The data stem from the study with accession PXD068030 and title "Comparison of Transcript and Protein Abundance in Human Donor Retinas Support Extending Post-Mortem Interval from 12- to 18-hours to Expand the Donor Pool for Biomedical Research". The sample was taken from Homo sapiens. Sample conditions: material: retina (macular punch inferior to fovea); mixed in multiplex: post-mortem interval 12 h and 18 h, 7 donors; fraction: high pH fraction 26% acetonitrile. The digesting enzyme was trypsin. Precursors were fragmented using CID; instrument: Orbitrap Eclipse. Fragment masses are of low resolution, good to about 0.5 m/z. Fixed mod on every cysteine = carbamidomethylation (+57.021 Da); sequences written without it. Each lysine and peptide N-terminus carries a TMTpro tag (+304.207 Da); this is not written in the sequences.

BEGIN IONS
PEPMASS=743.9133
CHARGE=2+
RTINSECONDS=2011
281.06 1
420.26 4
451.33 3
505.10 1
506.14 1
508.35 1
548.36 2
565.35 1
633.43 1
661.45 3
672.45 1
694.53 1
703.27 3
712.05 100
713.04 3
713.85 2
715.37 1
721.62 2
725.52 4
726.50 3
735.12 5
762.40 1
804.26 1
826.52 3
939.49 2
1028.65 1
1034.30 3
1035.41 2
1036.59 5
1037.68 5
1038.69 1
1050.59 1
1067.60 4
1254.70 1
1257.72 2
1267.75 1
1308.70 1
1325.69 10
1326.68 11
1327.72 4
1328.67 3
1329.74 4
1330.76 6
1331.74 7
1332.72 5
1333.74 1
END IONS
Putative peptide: DQLTCNK, 90%
Modifications: only the fixed ones | Precursor error: +0.9 ppm | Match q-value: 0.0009 | Taxon: Homo sapiens | Neutral mass: 1485.812 Da
Peak labels: 451.33 is y1+; 725.52 is y3+; 826.52 is y4+; 1067.60 is y6+; 420.26 is b1+; 661.45 is b3+; 1036.59 is b6+; 735.12 is p-H2O++